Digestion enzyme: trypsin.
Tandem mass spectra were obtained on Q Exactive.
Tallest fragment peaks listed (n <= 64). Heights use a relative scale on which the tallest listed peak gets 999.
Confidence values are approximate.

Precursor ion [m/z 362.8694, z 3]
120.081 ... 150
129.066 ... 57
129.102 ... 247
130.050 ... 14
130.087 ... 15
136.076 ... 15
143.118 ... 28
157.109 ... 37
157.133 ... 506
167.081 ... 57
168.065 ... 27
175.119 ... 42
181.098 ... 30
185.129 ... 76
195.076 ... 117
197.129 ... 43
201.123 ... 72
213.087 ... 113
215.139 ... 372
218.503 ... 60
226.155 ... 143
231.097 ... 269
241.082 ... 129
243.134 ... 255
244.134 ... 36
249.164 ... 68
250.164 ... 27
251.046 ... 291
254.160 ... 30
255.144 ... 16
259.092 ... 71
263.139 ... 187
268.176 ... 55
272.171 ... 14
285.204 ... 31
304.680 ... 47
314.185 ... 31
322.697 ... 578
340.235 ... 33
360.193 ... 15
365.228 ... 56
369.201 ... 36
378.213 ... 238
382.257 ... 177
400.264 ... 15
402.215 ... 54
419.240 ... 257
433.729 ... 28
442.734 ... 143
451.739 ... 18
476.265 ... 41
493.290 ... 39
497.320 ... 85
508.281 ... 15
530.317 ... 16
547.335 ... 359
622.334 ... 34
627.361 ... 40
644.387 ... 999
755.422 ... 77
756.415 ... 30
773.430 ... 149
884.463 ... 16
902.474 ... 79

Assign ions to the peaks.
{"263.139": "y2 +PF", "419.240": "y3 +R", "547.335": "y4 +K", "644.387": "y5 +P", "322.697": "y5(2+)", "773.430": "y6 +E", "902.474": "y7 +E", "451.739": "y7(2+)", "508.281": "y8(2+) +L", "185.129": "b2 +AL", "402.215": "y3-NH3", "627.361": "y5-NH3", "314.185": "y5-NH3(2+)", "755.422": "y6-H2O", "378.213": "y6-H2O(2+)", "884.463": "y7-H2O", "442.734": "y7-H2O(2+)", "157.133": "a2", "215.139": "internal LE-CO", "226.155": "internal PK", "231.097": "internal EE-CO", "241.082": "internal EE-H2O", "243.134": "internal LE", "254.160": "internal RP", "259.092": "internal EE", "285.204": "internal KR", "382.257": "internal PKR", "120.081": "Imm-F"}

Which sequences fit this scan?
ALEEPKRPF
P(correct): 0.99
Next best: n/a

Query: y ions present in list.
y2, y3, y4, y5, y6, y7 and y8.